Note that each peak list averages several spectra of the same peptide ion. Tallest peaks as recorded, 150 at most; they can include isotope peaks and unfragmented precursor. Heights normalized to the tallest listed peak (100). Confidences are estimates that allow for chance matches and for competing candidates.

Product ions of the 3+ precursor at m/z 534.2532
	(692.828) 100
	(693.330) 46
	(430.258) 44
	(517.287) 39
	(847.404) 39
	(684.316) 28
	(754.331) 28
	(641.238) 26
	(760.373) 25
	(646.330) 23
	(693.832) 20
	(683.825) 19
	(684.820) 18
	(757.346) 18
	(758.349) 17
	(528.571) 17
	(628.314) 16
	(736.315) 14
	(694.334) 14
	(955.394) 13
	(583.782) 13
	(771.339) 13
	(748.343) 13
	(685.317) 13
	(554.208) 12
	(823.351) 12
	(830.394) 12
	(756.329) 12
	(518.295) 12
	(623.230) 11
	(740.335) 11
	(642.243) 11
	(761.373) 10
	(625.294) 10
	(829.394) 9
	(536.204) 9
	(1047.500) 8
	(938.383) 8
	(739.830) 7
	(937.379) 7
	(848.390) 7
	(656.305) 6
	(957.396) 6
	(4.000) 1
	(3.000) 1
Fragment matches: 692.828 is y13 2+, 693.330 is y13 2+ M+1, 430.258 is y4, 517.287 is y5, 847.404 is y8, 684.316 is y13-H2O 2+ M+1, 754.331 is b7, 641.238 is b6, 760.373 is y7, 646.330 is y6, 693.832 is y13 2+ M+2, 683.825 is y13-H2O 2+, 684.820 is y13-H2O 2+ M+2, 757.346 is y14 2+, 528.571 is parent-NH3 3+, 628.314 is y12 2+, 736.315 is b7-H2O, 694.334 is y13 2+ M+3, 955.394 is b9, 583.782 is y11-H2O 2+, 748.343 is y14-H2O 2+, 685.317 is y13-H2O 2+ M+3, 554.208 is b5, 823.351 is b8-H2O, 830.394 is y8-NH3, 518.295 is y5 M+1, 623.230 is b6-H2O, 642.243 is b6 M+1, 761.373 is y7 M+1, 829.394 is y8-H2O, 536.204 is b5-H2O, 1047.500 is y10, 938.383 is b9-NH3, 937.379 is b9-H2O
Peptide matches: {"SEEAHSISNESPVSK": "confident, 99%"}
Formula: C65H105N19O28; Monoisotopic mass: 1599.7376 Da; Matched intensity: 89%

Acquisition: Organism: Zea mays. The fragments were produced by CID.